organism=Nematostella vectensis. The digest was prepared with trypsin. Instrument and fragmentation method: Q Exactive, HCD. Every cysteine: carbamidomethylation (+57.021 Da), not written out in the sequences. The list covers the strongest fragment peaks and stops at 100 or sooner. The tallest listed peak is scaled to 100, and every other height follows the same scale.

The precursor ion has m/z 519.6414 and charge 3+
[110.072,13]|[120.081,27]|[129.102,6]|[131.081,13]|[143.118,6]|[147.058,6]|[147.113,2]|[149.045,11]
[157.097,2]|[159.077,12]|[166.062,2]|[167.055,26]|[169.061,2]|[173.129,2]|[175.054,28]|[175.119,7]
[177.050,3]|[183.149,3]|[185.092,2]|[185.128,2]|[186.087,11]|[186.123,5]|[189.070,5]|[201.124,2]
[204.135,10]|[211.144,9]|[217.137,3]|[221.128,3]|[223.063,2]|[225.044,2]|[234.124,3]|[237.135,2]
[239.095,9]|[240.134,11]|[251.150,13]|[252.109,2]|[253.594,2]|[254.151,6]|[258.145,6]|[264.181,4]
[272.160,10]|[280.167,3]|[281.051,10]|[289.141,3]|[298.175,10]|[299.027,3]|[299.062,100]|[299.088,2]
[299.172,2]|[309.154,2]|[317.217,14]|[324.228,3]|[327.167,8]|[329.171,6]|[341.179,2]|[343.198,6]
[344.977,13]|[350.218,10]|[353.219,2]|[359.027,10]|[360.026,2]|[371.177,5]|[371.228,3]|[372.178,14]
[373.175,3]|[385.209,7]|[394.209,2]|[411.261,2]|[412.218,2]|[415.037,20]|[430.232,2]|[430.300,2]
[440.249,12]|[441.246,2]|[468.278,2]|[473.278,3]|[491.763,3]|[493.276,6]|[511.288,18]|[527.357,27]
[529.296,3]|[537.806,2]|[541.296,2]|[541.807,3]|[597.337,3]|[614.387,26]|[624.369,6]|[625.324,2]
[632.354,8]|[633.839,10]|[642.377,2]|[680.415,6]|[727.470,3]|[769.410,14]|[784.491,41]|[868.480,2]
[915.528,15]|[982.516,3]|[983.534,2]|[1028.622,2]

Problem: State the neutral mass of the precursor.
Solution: 1555.902 Da. Working: subtract the proton mass 1.00728 from the m/z, then multiply by 3.

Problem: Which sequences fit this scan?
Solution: SALASVIMGLSPLLGK 99%

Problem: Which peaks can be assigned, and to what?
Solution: 147.113 [y1+], 204.135 [y2+], 317.217 [y3+], 430.300 [y4+], 527.357 [y5+], 264.181 [y5++], 614.387 [y6+], 727.470 [y7+], 784.491 [y8+], 915.528 [y9+], 1028.622 [y10+], 159.077 [b2+], 272.160 [b3+], 343.198 [b4+], 430.232 [b5+], 529.296 [b6+], 642.377 [b7+], 129.102 [y1-H2O+], 186.123 [y2-H2O+], 254.151 [b3-H2O+], 412.218 [b5-H2O+], 511.288 [b6-H2O+], 624.369 [b7-H2O+], 131.081 [a2+], 240.134 [ASV-H2O internal], 258.145 [ASV internal], 280.167 [LSP-H2O internal], 298.175 [LSP internal], 324.228 [PLL internal], 371.228 [LASV internal], 411.261 [LSPL internal]
Further peaks fit a co-eluting peptide: LHVKPSISTFTLGQVNVHNPFVR [z=5] - 175.119 [y1+], 251.150 [b2+], 350.218 [b3+], 632.354 [y5+], 769.410 [y6+], 868.480 [y7+], 982.516 [y8+]